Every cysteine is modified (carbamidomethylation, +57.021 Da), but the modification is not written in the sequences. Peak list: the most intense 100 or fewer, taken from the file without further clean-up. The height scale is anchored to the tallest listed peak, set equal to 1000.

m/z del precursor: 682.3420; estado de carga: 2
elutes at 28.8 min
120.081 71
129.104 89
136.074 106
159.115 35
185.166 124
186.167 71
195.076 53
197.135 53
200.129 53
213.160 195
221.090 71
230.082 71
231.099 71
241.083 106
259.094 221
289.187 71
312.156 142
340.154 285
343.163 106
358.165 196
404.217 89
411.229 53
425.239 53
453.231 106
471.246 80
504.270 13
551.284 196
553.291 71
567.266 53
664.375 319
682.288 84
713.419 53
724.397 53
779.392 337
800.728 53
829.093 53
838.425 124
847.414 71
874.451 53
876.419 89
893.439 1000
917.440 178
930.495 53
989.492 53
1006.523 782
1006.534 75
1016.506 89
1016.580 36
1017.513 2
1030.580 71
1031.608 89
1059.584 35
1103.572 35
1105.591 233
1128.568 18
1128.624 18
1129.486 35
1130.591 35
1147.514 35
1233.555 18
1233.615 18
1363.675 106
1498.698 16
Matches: {"EEVLNDIFDAAK": 0.99}
Modifications: none
Explained intensity: 69%
Fragment ions:
* 120.08 = imm(F)
* 129.10 = y1-H2O
* 185.17 = VL-CO internal
* 213.16 = VL internal
* 231.10 = a2
* 241.08 = b2-H2O
* 259.09 = b2
* 289.19 = y3
* 340.15 = b3-H2O
* 343.16 = LND internal
* 358.17 = b3
* 404.22 = y4
* 453.23 = b4-H2O
* 471.25 = b4
* 551.28 = y5
* 553.29 = y10++
* 664.38 = y6
* 779.39 = y7
* 876.42 = y8-NH3
* 893.44 = y8
* 989.49 = y9-NH3
* 1006.52 = y9
* 1105.59 = y10
* 1363.68 = parent

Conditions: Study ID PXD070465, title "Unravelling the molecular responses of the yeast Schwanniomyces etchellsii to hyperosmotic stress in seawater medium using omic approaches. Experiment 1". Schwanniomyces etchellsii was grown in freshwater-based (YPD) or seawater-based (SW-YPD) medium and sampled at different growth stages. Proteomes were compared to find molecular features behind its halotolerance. Proteolytic enzyme: trypsin. The mass spectrometer used for acquisition was TripleTOF 6600+.